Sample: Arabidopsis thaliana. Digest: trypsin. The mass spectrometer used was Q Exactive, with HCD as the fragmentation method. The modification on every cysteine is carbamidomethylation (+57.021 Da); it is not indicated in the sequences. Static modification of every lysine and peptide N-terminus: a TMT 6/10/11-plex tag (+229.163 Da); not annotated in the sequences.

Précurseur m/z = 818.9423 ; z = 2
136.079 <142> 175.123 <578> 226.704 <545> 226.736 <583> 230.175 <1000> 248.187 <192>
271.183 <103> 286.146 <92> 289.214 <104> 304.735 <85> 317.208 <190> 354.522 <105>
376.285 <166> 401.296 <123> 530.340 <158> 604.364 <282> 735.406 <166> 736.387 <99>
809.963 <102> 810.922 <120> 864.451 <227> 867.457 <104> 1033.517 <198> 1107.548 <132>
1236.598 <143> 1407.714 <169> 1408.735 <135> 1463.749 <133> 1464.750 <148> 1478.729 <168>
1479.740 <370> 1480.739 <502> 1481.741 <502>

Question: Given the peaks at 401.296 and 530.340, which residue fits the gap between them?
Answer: The step is 129.044; glutamate (E) has residue mass 129.043 and matches it.

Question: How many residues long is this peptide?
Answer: It has 12 residues.

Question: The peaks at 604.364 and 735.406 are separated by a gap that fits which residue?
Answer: Peak-to-peak difference 131.042; matches methionine (M), residue mass 131.040.

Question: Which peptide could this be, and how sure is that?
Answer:
- SSTVMENEEILR | 99%

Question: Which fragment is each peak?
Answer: y1 = 175.12, y3 = 401.30, y4 = 530.34, y8 = 1033.52, b1 = 317.21, b4 = 604.36, b5 = 735.41, b6 = 864.45, b8 = 1107.55, b9 = 1236.60, y2-NH3 = 271.18, a1 = 289.21, tag ion = 230.18